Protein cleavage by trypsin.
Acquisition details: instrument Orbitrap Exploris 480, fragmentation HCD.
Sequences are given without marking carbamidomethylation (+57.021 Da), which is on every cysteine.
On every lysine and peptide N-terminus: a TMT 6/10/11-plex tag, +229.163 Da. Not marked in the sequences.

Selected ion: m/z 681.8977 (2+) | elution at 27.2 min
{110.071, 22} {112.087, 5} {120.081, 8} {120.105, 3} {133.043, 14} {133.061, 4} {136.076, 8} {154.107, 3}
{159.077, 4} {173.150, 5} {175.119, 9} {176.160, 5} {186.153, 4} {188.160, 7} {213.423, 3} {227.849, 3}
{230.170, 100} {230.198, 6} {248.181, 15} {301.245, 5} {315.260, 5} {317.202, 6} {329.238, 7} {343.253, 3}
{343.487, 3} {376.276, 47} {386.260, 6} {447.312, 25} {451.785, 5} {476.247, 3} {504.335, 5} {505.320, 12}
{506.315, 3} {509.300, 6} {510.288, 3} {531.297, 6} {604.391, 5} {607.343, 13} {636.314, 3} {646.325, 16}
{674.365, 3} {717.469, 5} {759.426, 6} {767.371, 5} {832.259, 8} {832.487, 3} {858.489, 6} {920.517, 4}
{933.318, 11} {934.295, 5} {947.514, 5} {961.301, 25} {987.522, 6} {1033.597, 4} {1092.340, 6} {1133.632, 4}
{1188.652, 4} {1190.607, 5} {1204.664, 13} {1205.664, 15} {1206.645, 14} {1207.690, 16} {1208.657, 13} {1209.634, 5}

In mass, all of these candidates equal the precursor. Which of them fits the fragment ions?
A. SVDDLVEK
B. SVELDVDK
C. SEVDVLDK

SVDDLVEK, candidate A. Ion matches (b and y): 11 for A, 4 for B and 4 for C.

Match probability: 99%
Assignments: [(230.170, "intact tag"), (317.202, "b1"), (376.276, "y1"), (505.320, "y2"), (531.297, "b3"), (604.391, "y3"), (646.325, "b4"), (717.469, "y4"), (832.487, "y5"), (858.489, "b6"), (947.514, "y6"), (987.522, "b7")]